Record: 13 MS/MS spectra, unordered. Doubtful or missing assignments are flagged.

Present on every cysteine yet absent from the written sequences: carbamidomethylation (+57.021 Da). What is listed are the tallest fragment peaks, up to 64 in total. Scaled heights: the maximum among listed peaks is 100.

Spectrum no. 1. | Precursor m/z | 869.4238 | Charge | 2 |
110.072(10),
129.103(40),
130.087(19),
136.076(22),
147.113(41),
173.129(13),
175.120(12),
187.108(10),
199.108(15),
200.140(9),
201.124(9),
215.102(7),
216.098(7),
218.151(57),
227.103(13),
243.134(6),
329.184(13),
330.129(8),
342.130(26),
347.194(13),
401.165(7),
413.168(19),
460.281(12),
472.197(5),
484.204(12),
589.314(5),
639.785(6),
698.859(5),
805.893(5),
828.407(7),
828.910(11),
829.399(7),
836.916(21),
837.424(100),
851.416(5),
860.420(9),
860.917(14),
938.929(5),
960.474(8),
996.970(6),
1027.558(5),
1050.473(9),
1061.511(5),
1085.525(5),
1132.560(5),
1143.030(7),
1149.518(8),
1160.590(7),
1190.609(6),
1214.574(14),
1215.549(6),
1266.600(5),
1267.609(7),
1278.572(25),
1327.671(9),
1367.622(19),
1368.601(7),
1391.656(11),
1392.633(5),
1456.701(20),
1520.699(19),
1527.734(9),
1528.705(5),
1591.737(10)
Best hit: no confident match

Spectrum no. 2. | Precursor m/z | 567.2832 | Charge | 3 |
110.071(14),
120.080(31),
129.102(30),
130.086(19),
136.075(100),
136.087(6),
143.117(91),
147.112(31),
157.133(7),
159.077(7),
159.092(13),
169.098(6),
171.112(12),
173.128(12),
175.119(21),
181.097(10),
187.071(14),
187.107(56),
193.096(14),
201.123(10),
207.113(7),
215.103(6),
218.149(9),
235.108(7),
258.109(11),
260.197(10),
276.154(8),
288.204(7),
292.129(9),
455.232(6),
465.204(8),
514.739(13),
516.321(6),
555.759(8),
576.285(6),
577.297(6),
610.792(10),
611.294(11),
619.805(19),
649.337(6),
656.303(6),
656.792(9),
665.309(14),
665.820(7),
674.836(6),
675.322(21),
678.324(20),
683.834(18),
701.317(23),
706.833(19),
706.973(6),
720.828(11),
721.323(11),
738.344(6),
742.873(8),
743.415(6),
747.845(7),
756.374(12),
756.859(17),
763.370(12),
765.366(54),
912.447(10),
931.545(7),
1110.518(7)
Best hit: GIYQSLEGAVQAGQLK + a calcium ion in place of two protons (+37.947 Da) (site open), 40%; none of these, 60%
Fragment matches:
mz,ion
147.112,y(1) +K
260.197,y(2) +L
576.285,y(11)^2
619.805,y(12)^2 +S
683.834,y(13)^2 +Q
765.366,y(14)^2 +Y
171.112,b(2) +GI
129.102,y(1)-H2O
130.086,y(1)-NH3
611.294,y(12)-NH3^2
675.322,y(13)-NH3^2
756.859,y(14)-NH3^2
143.117,a(2)
173.128,int(SL-CO)
201.123,int(SL)
292.129,int(YQ)
136.075,Y immonium

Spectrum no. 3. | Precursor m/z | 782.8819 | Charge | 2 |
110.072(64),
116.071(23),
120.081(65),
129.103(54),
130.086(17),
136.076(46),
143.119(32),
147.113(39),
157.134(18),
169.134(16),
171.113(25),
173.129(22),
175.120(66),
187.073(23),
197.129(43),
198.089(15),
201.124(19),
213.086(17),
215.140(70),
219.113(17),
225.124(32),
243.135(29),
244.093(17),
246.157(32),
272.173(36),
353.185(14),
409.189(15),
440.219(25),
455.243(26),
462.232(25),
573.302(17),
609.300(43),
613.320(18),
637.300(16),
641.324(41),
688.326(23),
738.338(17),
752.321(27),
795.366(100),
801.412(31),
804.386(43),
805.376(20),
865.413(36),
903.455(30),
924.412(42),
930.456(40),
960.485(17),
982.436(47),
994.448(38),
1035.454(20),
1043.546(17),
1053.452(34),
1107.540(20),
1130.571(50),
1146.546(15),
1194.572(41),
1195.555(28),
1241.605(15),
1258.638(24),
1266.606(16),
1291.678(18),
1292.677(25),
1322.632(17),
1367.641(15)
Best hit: [+42.0106]-TVQSLEIDLDSM[+15.9949]R, 65%; none of these, 35%
Fragment matches:
mz,ion
175.120,y(1) +R
409.189,y(3) +SM[+15.9949]
637.300,y(5) +LD
752.321,y(6) +D
865.413,y(7) +I
994.448,y(8) +E
1107.540,y(9) +L
1194.572,y(10) +S
1322.632,y(11) +Q
243.135,b(2) +[+42.0106]-TV
573.302,y(5)-CH4SO
688.326,y(6)-CH4SO
801.412,y(7)-CH4SO
930.456,y(8)-CH4SO
1043.546,y(9)-CH4SO
1130.571,y(10)-CH4SO
1258.638,y(11)-CH4SO
225.124,b(2)-H2O
353.185,b(3)-H2O
440.219,b(4)-H2O
116.071,a(1)
215.140,a(2)

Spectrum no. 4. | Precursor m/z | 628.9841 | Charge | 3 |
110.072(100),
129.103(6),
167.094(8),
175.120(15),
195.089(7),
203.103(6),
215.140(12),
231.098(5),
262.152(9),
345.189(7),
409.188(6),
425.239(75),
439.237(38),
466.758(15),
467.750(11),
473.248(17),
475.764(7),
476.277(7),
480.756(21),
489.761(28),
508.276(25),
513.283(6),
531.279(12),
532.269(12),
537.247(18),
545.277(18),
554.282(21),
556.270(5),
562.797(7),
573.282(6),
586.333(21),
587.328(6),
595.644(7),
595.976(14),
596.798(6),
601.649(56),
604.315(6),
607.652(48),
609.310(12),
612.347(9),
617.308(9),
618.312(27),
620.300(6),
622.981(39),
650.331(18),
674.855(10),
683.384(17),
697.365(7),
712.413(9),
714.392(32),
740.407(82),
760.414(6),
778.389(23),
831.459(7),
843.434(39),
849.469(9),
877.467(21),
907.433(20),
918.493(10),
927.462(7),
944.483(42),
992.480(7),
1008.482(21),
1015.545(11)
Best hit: LNREVAGHTEQLQM[+15.9949]SR, 99%
Elemental formula: C76H129N27O27S
Calculated monoisotopic mass: 1883.9272 Da
Backbone bonds with an ion: 12 of 15
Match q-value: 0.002
Fragment matches:
mz,ion
175.120,y(1) +R
262.152,y(2) +S
409.188,y(3) +M[+15.9949]
537.247,y(4) +Q
650.331,y(5) +L
778.389,y(6) +Q
907.433,y(7) +E
1008.482,y(8) +T
513.283,b(4)
612.347,b(5) +V
683.384,b(6) +A
740.407,b(7) +G
877.467,b(8) +H
439.237,b(8)^2
489.761,b(9)^2 +T
554.282,b(10)^2 +E
618.312,b(11)^2 +Q
674.855,b(12)^2 +L
345.189,y(3)-CH4SO
473.248,y(4)-CH4SO
586.333,y(5)-CH4SO
714.392,y(6)-CH4SO
843.434,y(7)-CH4SO
944.483,y(8)-CH4SO
480.756,b(9)-H2O^2
545.277,b(10)-H2O^2
609.310,b(11)-H2O^2
712.413,a(7)
849.469,a(8)
607.652,precursor-CH4SO^3
622.981,precursor-H2O^3
167.094,int(GH-CO)
195.089,int(GH)
203.103,int(TE-CO)
231.098,int(TE)
110.072,H immonium

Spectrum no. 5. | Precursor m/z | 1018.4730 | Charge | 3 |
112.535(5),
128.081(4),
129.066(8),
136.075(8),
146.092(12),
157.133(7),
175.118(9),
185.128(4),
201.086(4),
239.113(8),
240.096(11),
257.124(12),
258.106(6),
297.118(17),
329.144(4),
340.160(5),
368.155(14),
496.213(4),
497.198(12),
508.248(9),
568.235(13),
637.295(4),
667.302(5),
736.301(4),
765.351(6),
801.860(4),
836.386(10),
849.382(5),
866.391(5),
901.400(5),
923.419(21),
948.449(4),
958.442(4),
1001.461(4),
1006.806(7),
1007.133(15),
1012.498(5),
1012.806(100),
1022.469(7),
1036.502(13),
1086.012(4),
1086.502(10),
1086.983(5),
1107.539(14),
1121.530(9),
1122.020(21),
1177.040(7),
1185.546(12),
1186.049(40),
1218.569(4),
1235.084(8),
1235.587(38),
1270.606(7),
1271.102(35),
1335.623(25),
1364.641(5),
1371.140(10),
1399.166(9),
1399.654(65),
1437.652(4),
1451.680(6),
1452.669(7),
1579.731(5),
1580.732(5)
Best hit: QQGAEAVQAQQLAEGASEQALSAQEGFER and a sodium ion in place of a proton (+21.982 Da), position not fixed by the fragments, 90%
Fragment matches:
mz,ion
175.118,y(1) +R
508.248,y(4) +GFE
637.295,y(5) +E
765.351,y(6) +Q
836.386,y(7) +A
923.419,y(8) +S
1036.502,y(9) +L
1107.539,y(10) +A
1235.587,y(11) +Q
1364.641,y(12) +E
1451.680,y(13) +S
1579.731,y(15) +GA
901.400,y(17)^2 +AE[+21.9819]
1086.012,y(20)^2 +QQL
1121.530,y(21)^2 +A
1185.546,y(22)^2 +Q
1235.084,y(23)^2 +V
1270.606,y(24)^2 +A
1399.166,y(27)^2 +GAE
257.124,b(2) +QQ
1218.569,y(11)-NH3
1177.040,y(22)-NH3^2
239.113,b(2)-H2O
240.096,b(2)-NH3
297.118,b(3)-NH3
368.155,b(4)-NH3
496.213,b(5)-H2O
497.198,b(5)-NH3
568.235,b(6)-NH3
667.302,b(7)-NH3
866.391,b(9)-NH3
1012.806,precursor-NH3^3
129.066,int(GA)
157.133,int(LA-CO)
185.128,int(LA)
201.086,int(AE)
258.106,int(EQ)
329.144,int(EQA)
1580.732,y(15) M+1

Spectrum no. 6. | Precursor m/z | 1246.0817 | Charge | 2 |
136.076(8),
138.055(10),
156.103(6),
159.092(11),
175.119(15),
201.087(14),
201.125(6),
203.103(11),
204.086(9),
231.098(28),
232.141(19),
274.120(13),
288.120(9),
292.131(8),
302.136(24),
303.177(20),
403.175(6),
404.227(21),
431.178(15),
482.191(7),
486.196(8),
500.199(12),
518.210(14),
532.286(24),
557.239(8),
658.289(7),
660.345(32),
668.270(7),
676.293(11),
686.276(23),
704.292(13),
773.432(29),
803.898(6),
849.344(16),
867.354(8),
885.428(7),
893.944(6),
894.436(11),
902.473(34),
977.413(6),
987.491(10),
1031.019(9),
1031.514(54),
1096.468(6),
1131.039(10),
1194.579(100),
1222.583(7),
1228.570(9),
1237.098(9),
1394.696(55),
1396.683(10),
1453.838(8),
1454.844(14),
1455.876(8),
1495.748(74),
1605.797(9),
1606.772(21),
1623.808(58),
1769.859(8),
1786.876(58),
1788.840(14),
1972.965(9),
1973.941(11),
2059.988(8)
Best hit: INNEIDQLM[+15.9949]NQMQ[+0.9840]QIETQQR, 45%; INNEIDQLMNQM[+15.9949]Q[+0.9840]QIETQQR, 5%; none of these, 50%
The peaks do not settle the modification site.
Fragment matches, assuming the first:
mz,ion
175.119,y(1) +R
303.177,y(2) +Q
532.286,y(4) +TQ
902.473,y(7) +QIE
1031.514,y(8) +Q[+0.9840]

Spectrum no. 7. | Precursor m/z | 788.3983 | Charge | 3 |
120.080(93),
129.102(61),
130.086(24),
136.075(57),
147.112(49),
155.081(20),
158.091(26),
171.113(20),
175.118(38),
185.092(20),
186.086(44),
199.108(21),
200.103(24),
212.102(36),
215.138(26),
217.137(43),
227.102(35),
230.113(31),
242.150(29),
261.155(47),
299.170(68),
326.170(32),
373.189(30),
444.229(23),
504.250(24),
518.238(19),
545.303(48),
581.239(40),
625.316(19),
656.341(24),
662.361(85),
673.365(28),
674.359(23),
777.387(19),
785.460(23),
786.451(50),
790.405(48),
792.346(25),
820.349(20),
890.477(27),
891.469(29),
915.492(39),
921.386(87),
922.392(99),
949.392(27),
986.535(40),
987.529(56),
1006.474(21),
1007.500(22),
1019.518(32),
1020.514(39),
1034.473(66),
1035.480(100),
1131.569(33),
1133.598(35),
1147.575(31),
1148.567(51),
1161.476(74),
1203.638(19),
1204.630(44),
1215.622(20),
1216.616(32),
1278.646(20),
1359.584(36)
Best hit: ERDVYEELLTQ[+0.9840]AEIQGNINK, 85%; none of these, 15%
Elemental formula: C101H163N27O38
Calculated monoisotopic mass: 2362.1652 Da
Backbone bonds with an ion: 11 of 19
Fragment matches:
mz,ion
147.112,y(1) +K
261.155,y(2) +N
545.303,y(5) +GNI
673.365,y(6) +Q
786.451,y(7) +I
915.492,y(8) +E
986.535,y(9) +A
1216.616,y(11) +TQ[+0.9840]
792.346,b(6)
921.386,b(7) +E
1034.473,b(8) +L
1147.575,b(9) +L
129.102,y(1)-H2O
130.086,y(1)-NH3
656.341,y(6)-NH3
373.189,a(3)
299.170,int(IQG)
136.075,Y immonium
922.392,b(7) M+1

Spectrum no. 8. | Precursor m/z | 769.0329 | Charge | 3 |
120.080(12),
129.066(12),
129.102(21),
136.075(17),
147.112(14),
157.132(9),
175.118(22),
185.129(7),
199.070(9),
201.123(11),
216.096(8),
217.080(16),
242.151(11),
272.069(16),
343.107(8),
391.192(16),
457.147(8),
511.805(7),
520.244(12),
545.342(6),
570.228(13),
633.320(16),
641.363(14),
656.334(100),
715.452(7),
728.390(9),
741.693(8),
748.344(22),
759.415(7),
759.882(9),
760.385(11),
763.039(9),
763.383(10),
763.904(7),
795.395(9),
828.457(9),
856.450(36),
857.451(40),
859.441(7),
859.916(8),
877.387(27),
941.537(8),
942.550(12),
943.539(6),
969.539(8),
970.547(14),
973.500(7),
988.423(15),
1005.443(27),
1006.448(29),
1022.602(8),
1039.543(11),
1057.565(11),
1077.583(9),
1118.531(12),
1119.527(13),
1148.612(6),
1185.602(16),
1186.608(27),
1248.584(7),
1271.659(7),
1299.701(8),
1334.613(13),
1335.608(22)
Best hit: QCANLQ[+0.9840]AAIADAEQRGEM[+15.9949]ALK, 45%; QCAN[+0.9840]LQAAIADAEQRGEM[+15.9949]ALK, 15%; Q[+0.9840]CANLQAAIADAEQRGEM[+15.9949]ALK, 10%; none of these, 30%
The peaks do not settle the modification site.
Fragment matches, assuming the first:
mz,ion
147.112,y(1) +K
1334.613,y(12)
759.882,y(14)^2 +AI
795.395,y(15)^2 +A
859.916,y(16)^2 +Q[+0.9840]
129.102,y(1)-H2O
272.069,b(2)-NH3
343.107,b(3)-NH3
457.147,b(4)-NH3
570.228,b(5)-NH3
763.039,precursor-H2O^3
760.385,y(14)^2 M+1

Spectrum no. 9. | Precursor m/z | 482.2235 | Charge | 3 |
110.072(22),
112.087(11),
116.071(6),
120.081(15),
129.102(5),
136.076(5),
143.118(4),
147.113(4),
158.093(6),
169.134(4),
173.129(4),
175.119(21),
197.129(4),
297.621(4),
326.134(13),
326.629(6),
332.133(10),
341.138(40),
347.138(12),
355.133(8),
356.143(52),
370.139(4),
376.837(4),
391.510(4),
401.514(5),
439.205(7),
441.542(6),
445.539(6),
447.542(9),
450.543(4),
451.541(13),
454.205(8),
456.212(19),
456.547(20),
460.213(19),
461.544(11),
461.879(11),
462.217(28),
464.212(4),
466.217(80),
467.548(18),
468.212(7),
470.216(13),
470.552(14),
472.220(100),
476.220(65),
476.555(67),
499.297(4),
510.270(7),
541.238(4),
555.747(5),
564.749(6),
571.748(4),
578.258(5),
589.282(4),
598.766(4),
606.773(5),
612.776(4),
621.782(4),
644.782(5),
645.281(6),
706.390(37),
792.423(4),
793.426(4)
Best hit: unidentified

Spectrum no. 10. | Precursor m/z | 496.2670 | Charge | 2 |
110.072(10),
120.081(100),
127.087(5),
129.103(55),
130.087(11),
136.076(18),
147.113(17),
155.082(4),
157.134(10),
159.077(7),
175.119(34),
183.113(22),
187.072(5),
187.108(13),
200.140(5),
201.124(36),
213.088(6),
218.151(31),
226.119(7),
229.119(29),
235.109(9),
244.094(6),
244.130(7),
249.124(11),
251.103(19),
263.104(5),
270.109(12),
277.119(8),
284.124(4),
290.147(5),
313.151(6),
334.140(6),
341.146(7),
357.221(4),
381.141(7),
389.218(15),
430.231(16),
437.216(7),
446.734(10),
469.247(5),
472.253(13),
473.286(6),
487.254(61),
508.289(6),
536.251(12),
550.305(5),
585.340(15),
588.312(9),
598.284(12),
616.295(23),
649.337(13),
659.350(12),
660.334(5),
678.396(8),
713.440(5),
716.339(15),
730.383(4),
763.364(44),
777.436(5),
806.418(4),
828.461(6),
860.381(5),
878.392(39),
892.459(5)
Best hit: VDKIM[+15.9949]VDR, 98%
Elemental formula: C41H74N12O14S
Calculated monoisotopic mass: 990.5168 Da
Backbone bonds with an ion: 7 of 7
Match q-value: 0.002
Fragment matches:
mz,ion
175.119,y(1) +R
290.147,y(2) +D
389.218,y(3) +V
536.251,y(4) +M[+15.9949]
649.337,y(5) +I
777.436,y(6) +K
892.459,y(7) +D
446.734,y(7)^2
472.253,y(4)-CH4SO
585.340,y(5)-CH4SO
828.461,y(7)-CH4SO
187.108,a(2)

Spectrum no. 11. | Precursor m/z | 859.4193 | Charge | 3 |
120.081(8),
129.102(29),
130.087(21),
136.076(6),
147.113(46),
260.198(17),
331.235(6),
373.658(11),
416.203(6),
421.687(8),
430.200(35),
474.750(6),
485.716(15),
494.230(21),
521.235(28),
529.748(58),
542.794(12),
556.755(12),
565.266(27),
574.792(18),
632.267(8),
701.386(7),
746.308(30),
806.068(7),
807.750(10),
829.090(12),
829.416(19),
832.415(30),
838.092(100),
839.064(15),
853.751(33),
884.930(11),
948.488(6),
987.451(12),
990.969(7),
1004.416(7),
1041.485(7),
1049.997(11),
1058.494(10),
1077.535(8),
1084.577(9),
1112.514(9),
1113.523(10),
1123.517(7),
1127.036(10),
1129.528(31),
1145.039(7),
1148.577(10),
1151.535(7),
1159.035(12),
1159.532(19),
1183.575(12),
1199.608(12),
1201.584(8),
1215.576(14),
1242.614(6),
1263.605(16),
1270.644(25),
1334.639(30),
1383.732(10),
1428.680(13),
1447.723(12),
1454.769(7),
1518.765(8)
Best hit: no peptide assigned

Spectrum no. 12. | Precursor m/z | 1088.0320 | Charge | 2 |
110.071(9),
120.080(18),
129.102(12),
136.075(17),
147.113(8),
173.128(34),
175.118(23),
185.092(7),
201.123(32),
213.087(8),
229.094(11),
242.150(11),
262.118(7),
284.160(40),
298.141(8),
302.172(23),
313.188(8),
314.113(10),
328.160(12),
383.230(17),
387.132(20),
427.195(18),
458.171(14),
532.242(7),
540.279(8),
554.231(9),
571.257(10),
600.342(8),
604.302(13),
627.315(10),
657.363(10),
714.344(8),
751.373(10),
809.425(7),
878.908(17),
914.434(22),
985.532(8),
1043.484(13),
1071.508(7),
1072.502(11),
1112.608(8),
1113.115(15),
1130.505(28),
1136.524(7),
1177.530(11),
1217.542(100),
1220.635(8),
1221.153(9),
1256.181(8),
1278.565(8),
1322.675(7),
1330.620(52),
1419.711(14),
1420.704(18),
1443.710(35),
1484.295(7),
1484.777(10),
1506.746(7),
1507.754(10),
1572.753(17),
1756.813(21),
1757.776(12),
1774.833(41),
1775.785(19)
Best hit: TVTVW[+15.9949]ELISSEYFTAEQR, 90%
Elemental formula: C98H147N23O33
Calculated monoisotopic mass: 2174.0532 Da
Backbone bonds with an ion: 13 of 17
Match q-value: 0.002
Fragment matches:
mz,ion
175.118,y(1) +R
604.302,y(5)
751.373,y(6) +F
914.434,y(7) +Y
1043.484,y(8) +E
1130.505,y(9) +S
1217.542,y(10) +S
1330.620,y(11) +I
1443.710,y(12) +L
1572.753,y(13) +E
1774.833,y(14) +W[+15.9949]
201.123,b(2) +TV
302.172,b(3) +T
1756.813,y(14)-H2O
1757.776,y(14)-NH3
878.908,y(14)-H2O^2
284.160,b(3)-H2O
383.230,b(4)-H2O
714.344,b(6)-H2O
173.128,a(2)
532.242,int(TVW[+15.9949]E)
120.080,F immonium
136.075,Y immonium

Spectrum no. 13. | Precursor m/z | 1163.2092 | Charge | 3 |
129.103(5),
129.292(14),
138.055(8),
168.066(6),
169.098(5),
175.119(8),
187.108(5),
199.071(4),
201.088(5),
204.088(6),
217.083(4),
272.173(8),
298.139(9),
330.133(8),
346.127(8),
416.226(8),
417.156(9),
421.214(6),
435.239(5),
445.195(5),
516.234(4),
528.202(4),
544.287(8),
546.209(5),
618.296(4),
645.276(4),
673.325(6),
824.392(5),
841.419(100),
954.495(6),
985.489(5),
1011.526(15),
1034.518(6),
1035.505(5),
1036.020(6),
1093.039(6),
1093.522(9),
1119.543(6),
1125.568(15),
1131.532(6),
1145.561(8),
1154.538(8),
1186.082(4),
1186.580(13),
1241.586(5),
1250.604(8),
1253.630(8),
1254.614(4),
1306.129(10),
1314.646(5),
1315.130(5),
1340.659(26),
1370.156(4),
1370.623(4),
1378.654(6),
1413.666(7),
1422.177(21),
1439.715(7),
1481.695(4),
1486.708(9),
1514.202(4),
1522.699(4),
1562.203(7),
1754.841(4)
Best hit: VSEEAESQQQWDTSKGEQ[+0.9840]VSQNGLPAEQGSPR, 85%; none of these, 15%
Elemental formula: C143H223N43O59
Calculated monoisotopic mass: 3486.5771 Da
Backbone bonds with an ion: 23 of 31
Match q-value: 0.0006
Fragment matches:
mz,ion
175.119,y(1) +R
272.173,y(2) +P
416.226,y(4) +GS
544.287,y(5) +Q
673.325,y(6) +E
841.419,y(8) +PA
421.214,y(8)^2
954.495,y(9) +L
1011.526,y(10) +G
1125.568,y(11) +N
1253.630,y(12) +Q
1340.659,y(13) +S
1439.715,y(14) +V
1754.841,y(17) +GEQ[+0.9840]
985.489,y(19)^2 +SK
1036.020,y(20)^2 +T
1093.522,y(21)^2 +D
1186.580,y(22)^2 +W
1250.604,y(23)^2 +Q
1378.654,y(25)^2 +QQ
1422.177,y(26)^2 +S
1486.708,y(27)^2 +E
187.108,b(2) +VS
445.195,b(4) +EE
516.234,b(5) +A
645.276,b(6) +E
824.392,y(8)-NH3
1241.586,y(23)-H2O^2
1370.156,y(25)-NH3^2
1413.666,y(26)-NH3^2
169.098,b(2)-H2O
298.139,b(3)-H2O
199.071,int(SE-H2O)
201.088,int(EA)
217.083,int(SE)
330.133,int(EEA)
346.127,int(SEE)

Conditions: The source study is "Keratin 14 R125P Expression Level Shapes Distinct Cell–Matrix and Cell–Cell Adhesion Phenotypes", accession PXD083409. The origin of the sample is Homo sapiens. Sample details: material: integrin adhesion complexes from keratinocytes; time: 72 h culture; extract: DTBP-crosslinked integrin adhesion complex isolation, in-gel trypsin digestion. Proteins were proteolysed with trypsin. Run on Q Exactive HF.